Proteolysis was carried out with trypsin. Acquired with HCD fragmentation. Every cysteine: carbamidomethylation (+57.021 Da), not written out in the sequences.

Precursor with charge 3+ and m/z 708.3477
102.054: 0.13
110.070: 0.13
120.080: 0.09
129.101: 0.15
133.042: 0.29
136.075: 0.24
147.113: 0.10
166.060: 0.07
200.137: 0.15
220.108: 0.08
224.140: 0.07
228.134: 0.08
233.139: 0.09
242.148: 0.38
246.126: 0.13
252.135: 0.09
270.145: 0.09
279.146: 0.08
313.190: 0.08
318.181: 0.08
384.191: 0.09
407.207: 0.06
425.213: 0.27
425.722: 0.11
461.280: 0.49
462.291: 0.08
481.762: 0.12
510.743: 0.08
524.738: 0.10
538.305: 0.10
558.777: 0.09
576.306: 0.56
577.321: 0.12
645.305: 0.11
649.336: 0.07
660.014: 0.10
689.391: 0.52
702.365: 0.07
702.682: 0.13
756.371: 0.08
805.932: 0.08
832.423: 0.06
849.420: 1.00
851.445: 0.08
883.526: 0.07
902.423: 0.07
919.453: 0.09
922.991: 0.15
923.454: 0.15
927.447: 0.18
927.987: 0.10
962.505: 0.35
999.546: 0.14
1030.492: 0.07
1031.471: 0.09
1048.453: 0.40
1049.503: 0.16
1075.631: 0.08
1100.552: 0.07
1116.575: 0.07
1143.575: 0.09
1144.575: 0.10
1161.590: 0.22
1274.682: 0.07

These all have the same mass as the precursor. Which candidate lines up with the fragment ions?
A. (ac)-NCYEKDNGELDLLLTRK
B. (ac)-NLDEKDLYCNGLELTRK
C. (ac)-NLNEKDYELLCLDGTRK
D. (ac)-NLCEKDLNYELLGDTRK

Which one? C, (ac)-NLNEKDYELLCLDGTRK. How many b and y ions does each candidate match? 1 for A, 3 for B, 14 for C and 5 for D.

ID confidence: near certain
Annotation: y1 147.113; y4 461.280; y5 576.306; y6 689.391; y7 849.420; y7++ 425.213; y8 962.505; y8++ 481.762; y9++ 538.305; y15++ 927.447; b2 270.145; b3 384.191; b8 1048.453; b8++ 524.738; y1-H2O 129.101; b2-H2O 252.135; b15-NH3++ 902.423; a2 242.148; parent-NH3+++ 702.682; LN-CO internal 200.137; LN internal 228.134; imm. E 102.054; imm. C(cam) 133.042; imm. Y 136.075